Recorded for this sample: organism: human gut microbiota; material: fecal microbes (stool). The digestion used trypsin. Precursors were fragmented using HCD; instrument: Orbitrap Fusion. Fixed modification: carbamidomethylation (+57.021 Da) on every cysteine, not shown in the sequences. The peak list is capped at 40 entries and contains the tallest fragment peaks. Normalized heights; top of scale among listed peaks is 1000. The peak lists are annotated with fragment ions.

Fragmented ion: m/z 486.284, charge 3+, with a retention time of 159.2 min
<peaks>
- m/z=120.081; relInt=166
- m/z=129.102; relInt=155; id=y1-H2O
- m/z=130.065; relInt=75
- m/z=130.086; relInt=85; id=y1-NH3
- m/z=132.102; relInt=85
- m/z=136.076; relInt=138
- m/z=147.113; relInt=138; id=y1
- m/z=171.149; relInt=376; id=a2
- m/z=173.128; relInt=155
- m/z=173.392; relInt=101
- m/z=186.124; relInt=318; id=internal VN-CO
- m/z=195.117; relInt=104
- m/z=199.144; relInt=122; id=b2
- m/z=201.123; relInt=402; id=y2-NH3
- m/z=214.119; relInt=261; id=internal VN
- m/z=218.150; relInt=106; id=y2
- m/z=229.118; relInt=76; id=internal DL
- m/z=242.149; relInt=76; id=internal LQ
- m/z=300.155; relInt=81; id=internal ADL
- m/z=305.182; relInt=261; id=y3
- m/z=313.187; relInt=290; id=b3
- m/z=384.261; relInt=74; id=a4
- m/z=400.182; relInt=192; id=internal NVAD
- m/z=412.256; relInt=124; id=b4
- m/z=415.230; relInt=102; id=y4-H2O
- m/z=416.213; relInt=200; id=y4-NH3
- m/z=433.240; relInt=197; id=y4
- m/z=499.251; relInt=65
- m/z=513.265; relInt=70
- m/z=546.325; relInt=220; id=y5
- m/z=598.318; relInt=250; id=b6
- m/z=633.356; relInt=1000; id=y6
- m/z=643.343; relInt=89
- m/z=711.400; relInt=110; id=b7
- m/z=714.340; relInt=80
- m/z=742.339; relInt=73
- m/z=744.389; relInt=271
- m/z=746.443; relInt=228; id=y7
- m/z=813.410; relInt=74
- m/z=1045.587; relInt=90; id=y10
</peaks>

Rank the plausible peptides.
1. VVNVADLLSLQSAK | 99%

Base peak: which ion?
m/z 633.356 is y6: the last 6 residues (SLQSAK), charge 1+.

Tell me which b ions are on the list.
b2, b3, b4, b6 and b7.

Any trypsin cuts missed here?
None were missed.